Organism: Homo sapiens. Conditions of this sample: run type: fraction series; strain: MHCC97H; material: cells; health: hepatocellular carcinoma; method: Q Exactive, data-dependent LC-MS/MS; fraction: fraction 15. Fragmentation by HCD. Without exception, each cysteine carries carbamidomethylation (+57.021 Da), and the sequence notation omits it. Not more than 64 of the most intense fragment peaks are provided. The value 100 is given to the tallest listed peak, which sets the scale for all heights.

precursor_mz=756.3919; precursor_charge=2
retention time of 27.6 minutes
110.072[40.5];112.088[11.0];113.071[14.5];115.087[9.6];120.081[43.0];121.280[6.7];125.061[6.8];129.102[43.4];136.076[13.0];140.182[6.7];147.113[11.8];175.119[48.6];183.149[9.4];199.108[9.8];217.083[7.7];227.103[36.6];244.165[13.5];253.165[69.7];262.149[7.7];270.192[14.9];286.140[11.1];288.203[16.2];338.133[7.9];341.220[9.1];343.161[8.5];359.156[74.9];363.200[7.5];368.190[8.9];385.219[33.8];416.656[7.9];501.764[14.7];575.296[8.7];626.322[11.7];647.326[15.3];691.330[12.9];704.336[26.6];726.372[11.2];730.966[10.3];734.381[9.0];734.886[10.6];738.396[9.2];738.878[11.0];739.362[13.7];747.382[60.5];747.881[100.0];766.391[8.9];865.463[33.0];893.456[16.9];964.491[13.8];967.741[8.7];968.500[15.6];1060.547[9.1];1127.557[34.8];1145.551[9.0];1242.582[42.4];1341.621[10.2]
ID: IRDYAFVHFTSR 99%
Calculated monoisotopic mass: 1510.7681 Da | Source protein: RNA-binding protein 47 (RBM47, A0AV96) | Residues: 280-291 | Protein's organism: Homo sapiens | Order taken from the database: I1-R2
Fragment matches:
110.07,immonium H
112.09,immonium R-NH3
120.08,immonium F
136.08,immonium Y
175.12,y1
253.17,b2-NH3
262.15,y2
270.19,b2
363.20,y3
368.19,b3-NH3
385.22,b3
501.76,b8 2+
575.30,b9 2+
647.33,y5
691.33,y11-NH3 2+
738.40,a6
747.38,parent-H2O 2+
747.88,parent-NH3 2+
766.39,b6
865.46,b7
893.46,y7
964.49,y8
1127.56,y9
1242.58,y10